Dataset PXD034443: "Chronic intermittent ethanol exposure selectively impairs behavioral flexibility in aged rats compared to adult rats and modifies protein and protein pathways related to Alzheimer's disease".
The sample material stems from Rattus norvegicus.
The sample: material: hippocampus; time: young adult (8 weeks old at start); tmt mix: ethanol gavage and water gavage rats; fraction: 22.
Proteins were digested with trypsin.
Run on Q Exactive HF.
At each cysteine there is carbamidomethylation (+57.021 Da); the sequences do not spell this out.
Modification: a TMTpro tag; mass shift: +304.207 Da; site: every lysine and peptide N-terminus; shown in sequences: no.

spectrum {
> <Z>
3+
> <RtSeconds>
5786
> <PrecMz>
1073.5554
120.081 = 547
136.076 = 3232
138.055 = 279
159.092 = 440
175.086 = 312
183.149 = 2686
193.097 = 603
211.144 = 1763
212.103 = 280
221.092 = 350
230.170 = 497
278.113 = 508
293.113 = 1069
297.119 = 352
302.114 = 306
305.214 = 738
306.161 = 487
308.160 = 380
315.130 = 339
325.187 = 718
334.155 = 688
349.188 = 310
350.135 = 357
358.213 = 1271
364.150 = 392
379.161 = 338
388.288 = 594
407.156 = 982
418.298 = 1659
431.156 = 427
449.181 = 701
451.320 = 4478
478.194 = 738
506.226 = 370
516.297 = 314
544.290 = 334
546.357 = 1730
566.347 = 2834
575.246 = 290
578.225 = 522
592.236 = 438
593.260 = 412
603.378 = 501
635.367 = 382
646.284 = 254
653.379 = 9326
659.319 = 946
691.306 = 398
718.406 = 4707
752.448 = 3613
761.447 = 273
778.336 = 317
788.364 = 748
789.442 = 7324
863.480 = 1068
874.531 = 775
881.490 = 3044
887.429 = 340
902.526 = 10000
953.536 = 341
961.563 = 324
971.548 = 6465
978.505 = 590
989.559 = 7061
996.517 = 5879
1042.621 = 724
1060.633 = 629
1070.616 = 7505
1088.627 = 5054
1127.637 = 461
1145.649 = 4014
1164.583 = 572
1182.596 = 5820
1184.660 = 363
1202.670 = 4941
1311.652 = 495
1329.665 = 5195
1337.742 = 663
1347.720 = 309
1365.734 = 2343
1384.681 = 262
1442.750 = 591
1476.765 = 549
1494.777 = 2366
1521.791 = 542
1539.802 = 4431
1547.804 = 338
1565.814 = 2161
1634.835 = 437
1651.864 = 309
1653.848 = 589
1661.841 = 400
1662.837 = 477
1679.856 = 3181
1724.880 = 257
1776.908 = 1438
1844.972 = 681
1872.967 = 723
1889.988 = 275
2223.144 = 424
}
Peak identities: b6 (902.53) | y3 (653.38) | b8-H2O (1070.62) | b5 (789.44) | b7 (989.56) | b7-H2O (971.55) | y6 (996.52) | y7 (1182.60) | y8 (1329.67) | b8 (1088.63) | b10 (1202.67) | b4 (718.41) | y1 (451.32) | y10 (1539.80) | b9 (1145.65) | y4 (752.45) | Y immonium (136.08) | b14 (1679.86) | y5 (881.49) | y2 (566.35) | int PI-CO (183.15) | b12 (1494.78) | b11 (1365.73) | b13 (1565.81) | int PI (211.14) | b2 (546.36) | b1 (418.30) | b15 (1776.91) | int PIF (358.21) | int YE (293.11) | y5-H2O (863.48) | int GGYE (407.16) | int PIFWD (659.32) | a6 (874.53) | int PIFWDE (788.36) | cleaved tag (305.21) | int YEAN (478.19) | b16-NH3 (1872.97) | int NPI (325.19) | int FWD (449.18) | int FW (334.16) | a11 (1337.74) | a8 (1060.63) | int GY-CO (193.10) | y9 (1442.75) | y6-H2O (978.51) | y11 (1653.85) | y7-H2O (1164.58) | b12-H2O (1476.77) | F immonium (120.08) | y10-H2O (1521.79) | int FWDE (578.23) | int GGY (278.11) | b3 (603.38) | y8-H2O (1311.65) | int FW-CO (306.16) | b14-NH3 (1662.84) | b9-H2O (1127.64) | W immonium (159.09) | int WDE (431.16) | b18 (2223.14) | b14-H2O (1661.84) | int YEA (364.15) | y3-H2O (635.37) | b10-H2O (1184.66) | int GYE (350.14) | int EAN-H2O (297.12) | int GY (221.09) | int EAN (315.13) | b13-H2O (1547.80) | int PIFW (544.29) | a7 (961.56) | b11-H2O (1347.72) | a14 (1651.86) | int WD (302.11) | int NP (212.10) | b16 (1889.99) | a5 (761.45) | y12 (1724.88)
Top candidate: LQGDALSVGGYEANPIFWDEVSDK
Reliability: 99%
Next best: nothing close
Calculated mass: 3217.6429 Da
Precursor error: +0.5 ppm
Matched intensity: 95%
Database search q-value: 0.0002
Protein: Sarcosine dehydrogenase, mitochondrial (Sardh, Q64380)
Position in protein: 322-345
Observed mass: 3217.644 Da